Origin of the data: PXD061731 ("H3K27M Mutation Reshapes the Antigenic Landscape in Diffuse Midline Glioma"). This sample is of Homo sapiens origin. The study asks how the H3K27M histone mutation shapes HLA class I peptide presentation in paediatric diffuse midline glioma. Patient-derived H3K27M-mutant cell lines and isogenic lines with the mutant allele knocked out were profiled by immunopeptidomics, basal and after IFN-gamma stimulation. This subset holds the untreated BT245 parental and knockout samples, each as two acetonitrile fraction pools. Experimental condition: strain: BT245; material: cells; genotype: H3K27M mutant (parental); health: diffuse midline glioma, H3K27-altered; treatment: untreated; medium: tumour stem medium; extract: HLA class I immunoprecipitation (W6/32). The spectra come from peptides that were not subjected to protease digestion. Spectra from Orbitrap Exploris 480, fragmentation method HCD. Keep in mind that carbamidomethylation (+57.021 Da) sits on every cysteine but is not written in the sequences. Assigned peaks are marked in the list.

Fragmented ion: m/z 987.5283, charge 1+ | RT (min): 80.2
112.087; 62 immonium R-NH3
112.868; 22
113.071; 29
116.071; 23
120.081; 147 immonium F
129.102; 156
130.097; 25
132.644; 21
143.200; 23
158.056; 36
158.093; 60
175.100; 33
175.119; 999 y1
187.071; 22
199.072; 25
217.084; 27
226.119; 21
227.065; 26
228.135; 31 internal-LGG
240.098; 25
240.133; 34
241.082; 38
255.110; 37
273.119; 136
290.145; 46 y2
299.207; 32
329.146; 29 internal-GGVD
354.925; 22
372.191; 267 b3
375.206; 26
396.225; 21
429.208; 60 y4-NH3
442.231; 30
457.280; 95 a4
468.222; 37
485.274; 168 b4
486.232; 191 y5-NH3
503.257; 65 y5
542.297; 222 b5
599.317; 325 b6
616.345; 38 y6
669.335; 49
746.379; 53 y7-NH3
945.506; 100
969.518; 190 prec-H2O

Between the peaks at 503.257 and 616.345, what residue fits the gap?
With a residue mass of 113.084, leucine or isoleucine (L/I) matches the gap of 113.088.

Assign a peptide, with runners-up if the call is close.
(-17.03)-QLFLGGVDR
How sure: very high, 99%

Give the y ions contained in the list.
y1, y2, y5 and y6.

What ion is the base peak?
It is y1 at m/z 175.119: the last residue (R), charge 1+.

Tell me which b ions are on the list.
b3, b4, b5 and b6.

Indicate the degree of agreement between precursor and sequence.
Taking 987.5258 as the calculated m/z, the error equals +2.5 ppm.